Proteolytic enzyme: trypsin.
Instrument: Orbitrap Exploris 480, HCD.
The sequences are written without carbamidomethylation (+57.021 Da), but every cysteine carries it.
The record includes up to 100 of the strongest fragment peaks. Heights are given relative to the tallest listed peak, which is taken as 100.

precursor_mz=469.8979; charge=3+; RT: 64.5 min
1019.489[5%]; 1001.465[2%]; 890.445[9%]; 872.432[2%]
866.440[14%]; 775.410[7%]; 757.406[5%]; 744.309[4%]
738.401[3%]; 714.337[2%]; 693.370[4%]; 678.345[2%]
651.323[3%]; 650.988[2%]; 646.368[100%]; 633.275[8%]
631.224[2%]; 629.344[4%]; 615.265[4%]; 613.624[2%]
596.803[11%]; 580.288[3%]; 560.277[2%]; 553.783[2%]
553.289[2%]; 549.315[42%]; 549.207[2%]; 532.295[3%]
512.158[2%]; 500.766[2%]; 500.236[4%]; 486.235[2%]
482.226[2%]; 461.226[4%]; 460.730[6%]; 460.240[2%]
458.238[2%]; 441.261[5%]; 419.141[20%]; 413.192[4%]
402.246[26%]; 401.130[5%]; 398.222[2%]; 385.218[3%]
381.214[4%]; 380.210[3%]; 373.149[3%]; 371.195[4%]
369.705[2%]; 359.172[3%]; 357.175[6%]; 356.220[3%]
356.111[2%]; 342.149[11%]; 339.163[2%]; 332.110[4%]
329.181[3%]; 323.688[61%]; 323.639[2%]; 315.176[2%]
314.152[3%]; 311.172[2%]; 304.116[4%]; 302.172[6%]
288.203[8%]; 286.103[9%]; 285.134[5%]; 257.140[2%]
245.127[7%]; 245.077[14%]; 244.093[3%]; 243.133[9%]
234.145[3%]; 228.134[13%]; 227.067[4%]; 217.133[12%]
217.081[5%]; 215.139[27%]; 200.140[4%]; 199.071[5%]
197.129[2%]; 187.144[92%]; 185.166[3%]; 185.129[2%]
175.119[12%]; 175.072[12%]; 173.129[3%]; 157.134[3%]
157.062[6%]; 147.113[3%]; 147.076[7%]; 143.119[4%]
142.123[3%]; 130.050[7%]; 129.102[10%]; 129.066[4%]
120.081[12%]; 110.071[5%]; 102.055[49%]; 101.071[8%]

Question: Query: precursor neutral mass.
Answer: 1406.672 Da, i.e. (m/z − 1.00728) × 3.

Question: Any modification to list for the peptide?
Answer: None to report.

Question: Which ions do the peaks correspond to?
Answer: 175.119 = y1; 288.203 = y2; 402.246 = y3; 549.315 = y4; 646.368 = y5; 323.688 = y5^2; 775.410 = y6; 890.445 = y7; 1019.489 = y8; 215.139 = b2; 302.172 = b3; 633.275 = b6; 385.218 = y3-17; 629.344 = y5-17; 315.176 = y5-17^2; 757.406 = y6-18; 872.432 = y7-18; 1001.465 = y8-18; 197.129 = b2-18; 371.195 = b4-18; 500.236 = b5-18; 615.265 = b6-18; 744.309 = b7-18; 187.144 = a2; 147.076 = internal SS-28; 157.062 = internal SS-18; 175.072 = internal SS; 199.071 = internal SE-18; 200.140 = internal NL-28; 217.081 = internal SE; 217.133 = internal PF-28; 227.067 = internal ED-18; 228.134 = internal NL; 245.077 = internal ED; 245.127 = internal PF; 286.103 = internal SSE-18; 304.116 = internal SSE; 332.110 = internal SED; 359.172 = internal PFN; 419.141 = internal SSED; 102.055 = Imm-E; 120.081 = Imm-F

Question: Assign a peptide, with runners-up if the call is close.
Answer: TISSEDEPFNLR (0.99)

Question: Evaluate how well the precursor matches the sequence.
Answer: Since the calculated m/z is 469.8965, the error works out to +2.9 ppm.

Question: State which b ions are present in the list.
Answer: b2, b3 and b6.